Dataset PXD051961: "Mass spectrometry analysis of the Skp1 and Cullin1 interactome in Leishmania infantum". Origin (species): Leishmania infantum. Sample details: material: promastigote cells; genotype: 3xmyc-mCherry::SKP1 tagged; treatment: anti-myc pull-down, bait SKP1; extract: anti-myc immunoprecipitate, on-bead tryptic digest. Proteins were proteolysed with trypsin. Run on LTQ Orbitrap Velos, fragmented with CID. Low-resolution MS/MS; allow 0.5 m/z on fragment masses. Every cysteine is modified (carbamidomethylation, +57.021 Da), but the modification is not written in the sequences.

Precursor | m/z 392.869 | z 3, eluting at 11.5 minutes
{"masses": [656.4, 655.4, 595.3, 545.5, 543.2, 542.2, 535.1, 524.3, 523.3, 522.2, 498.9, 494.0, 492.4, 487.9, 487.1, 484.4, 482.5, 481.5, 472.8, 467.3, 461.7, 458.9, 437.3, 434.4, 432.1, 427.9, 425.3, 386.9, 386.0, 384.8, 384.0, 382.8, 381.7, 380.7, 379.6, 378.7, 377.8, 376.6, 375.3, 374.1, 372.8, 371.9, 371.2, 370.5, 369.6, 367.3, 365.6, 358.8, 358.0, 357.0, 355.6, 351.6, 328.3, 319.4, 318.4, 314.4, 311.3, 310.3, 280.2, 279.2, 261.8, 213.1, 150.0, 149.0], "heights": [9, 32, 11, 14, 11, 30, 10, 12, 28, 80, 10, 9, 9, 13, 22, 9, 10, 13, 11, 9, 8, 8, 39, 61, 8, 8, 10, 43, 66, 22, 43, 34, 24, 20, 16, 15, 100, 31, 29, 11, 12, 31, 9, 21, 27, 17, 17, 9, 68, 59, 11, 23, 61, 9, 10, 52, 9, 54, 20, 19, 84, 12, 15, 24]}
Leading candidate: SGKPGDLPDYK
Reliability: confident, 99%
Modifications: none
Bond coverage: 5 of 10
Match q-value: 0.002
From protein: Hypothetical_protein_-_conserved (LINF_070005700, A0A6L0WIC7)
Position in protein: 21-31
Observed mass: 1175.585 Da
Residues the ladder does not order: G2-D6, Y10-K11
Fragment matches:
  261.8 y4^2+
  310.3 y2
  318.4 y5^2+
  328.3 b7^2+
  376.6 b8^2+
  425.3 y3 or b9-18^2+
  434.4 b9^2+
  522.2 y4
  523.3 y4 M+1
  542.2 b6
  543.2 b6 M+1
  545.5 y10^2+
  655.4 b7
  656.4 b7 M+1